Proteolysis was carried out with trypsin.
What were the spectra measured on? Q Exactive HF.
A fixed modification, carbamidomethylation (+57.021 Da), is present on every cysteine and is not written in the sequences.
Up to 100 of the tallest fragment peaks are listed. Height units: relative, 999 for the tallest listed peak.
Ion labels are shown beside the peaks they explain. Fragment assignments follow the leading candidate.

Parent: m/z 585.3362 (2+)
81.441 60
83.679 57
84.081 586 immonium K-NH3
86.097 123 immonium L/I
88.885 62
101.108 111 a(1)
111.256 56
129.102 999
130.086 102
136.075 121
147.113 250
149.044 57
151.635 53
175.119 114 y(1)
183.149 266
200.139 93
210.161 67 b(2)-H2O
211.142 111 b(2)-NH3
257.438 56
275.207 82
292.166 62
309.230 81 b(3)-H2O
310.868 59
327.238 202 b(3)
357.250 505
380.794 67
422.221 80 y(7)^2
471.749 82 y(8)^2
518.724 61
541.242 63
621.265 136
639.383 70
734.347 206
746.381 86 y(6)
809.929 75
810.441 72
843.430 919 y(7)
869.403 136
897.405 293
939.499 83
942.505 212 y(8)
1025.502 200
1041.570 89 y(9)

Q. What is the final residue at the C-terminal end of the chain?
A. Residue: arginine (R).

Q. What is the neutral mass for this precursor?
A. Result 1168.658 Da; calc: (m/z − 1.00728) × 2.

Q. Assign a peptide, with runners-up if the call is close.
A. KVVPSIQQDR (prob. 0.99)

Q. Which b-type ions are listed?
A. b3.

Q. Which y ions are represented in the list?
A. y1, y6, y7, y8 and y9.

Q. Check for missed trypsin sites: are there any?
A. 1, C-terminal to K1.

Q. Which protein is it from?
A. Histidine ammonia-lyase (hutH, A0ABM5M2N5), residues 467 to 476.